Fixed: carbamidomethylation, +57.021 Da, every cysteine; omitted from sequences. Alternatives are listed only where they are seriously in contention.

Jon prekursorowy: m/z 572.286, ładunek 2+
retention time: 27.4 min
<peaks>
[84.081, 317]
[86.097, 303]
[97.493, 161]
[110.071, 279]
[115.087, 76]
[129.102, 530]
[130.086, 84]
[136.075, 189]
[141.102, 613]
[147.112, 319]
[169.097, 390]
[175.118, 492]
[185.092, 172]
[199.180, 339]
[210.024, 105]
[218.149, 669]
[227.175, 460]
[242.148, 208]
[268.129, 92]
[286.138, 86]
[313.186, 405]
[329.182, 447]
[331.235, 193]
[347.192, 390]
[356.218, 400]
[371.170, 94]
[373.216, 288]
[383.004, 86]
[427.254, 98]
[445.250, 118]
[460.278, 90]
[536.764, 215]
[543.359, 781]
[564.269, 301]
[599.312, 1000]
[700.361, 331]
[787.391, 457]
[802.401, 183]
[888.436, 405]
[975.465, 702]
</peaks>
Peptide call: APSTSTPEPTR
Match confidence: near certain, 99%
PTMs: none
Matched intensity: 39%
Bonds covered: 8 of 10
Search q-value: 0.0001
Protein's organism: Mus musculus
Neutral mass: 1142.557 Da
Order not fixed by the main ion series: P7-E8, P9-T10
Explained peaks: 141.10 [a2+]; 169.10 [b2+]; 175.12 [y1+]; 268.13 [internal PST-H2O]; 286.14 [internal PST]; 373.22 [y3+]; 536.76 [y10++]; 599.31 [y5+]; 700.36 [y6+]; 787.39 [y7+]; 888.44 [y8+]; 975.47 [y9+]

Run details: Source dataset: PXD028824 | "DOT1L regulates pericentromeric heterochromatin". The sample originates from Mus musculus. The sample: material: embryonic stem cells. The enzyme used for digestion was trypsin. Which instrument? Q Exactive Plus.